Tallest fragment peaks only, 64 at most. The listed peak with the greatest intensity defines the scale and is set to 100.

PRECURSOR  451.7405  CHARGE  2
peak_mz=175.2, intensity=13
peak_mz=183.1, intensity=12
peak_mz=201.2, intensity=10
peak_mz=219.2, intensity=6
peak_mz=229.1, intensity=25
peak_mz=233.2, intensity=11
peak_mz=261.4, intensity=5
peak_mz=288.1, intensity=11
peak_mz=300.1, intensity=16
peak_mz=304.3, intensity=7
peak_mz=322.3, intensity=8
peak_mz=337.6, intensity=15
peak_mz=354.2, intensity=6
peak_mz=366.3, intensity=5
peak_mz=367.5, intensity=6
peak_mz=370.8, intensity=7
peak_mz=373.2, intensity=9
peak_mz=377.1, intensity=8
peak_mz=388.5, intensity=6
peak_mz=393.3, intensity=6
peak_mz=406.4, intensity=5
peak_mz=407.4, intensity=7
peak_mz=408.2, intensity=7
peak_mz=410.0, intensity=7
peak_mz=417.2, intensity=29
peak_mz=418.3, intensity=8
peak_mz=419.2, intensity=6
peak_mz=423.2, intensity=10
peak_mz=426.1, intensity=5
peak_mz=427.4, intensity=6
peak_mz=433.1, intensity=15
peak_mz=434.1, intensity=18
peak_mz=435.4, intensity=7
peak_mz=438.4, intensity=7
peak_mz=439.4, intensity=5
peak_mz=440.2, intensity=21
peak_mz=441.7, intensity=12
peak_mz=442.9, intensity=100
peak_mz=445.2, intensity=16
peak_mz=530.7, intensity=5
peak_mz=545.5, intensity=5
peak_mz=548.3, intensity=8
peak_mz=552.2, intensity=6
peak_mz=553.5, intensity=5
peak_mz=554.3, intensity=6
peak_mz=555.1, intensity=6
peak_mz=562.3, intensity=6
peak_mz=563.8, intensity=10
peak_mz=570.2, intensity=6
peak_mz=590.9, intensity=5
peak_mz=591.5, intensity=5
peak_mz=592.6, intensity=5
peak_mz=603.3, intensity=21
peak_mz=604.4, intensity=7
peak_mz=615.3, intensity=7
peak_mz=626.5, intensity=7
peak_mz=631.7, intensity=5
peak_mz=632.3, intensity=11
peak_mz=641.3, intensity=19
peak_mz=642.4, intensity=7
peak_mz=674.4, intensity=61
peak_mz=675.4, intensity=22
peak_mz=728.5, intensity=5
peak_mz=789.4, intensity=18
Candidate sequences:
1) IDAWELR | 95%
Mods: none
Elemental formula: C41H63N11O12
Calculated mass: 901.4658 Da
Precursor mass error: +0.8 ppm
Cleavages seen: 6 of 6
Specificity: one end was not made by the enzyme
Assigned peaks:
- 175.2: y1
- 288.1: y2
- 417.2: y3
- 603.3: y4
- 674.4: y5
- 789.4: y6
- 229.1: b2
- 300.1: b3
- 615.3: b5
- 728.5: b6
- 201.2: a2
- 442.9: parent-H2O++
- 418.3: y3 iso1
- 604.4: y4 iso1
- 675.4: y5 iso1

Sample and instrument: Organism of origin: Homo sapiens. Conditions of this sample: strain: HUVEC; material: cells. Protease used: trypsin. Tandem mass spectra were obtained on LTQ Orbitrap Elite by means of CID fragmentation. Low-resolution MS/MS; allow 0.5 m/z on fragment masses.